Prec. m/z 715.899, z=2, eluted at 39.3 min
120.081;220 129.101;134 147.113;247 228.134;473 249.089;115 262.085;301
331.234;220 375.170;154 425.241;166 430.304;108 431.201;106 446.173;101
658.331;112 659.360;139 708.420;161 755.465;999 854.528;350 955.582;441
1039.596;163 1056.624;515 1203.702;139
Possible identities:
1) INM(ox)TTVPEVVLAK (confidence 99%)
Modifications: oxidation on M3
Explained intensity: 84%
Bond coverage: 9 of 12
Protein match: S-methyl-5'-thioadenosine phosphorylase (MTAP, Q13126)
Neutral mass: 1429.783 Da
Order not shown by the fragments: P7-V9, L11-A12
Ion assignments: 129.101 (y1-H2O+), 147.113 (y1+), 228.134 (b2+), 249.089 (internal M(ox)T), 262.085 (internal NM(ox)), 331.234 (y3+), 375.170 (b3+), 425.241 (internal VPEV), 430.304 (y4+), 659.360 (y12++), 755.465 (y7+), 854.528 (y8+), 955.582 (y9+), 1039.596 (y10-NH3+), 1056.624 (y10+)

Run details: The sample originates from Homo sapiens. Peptide fragmentation: HCD.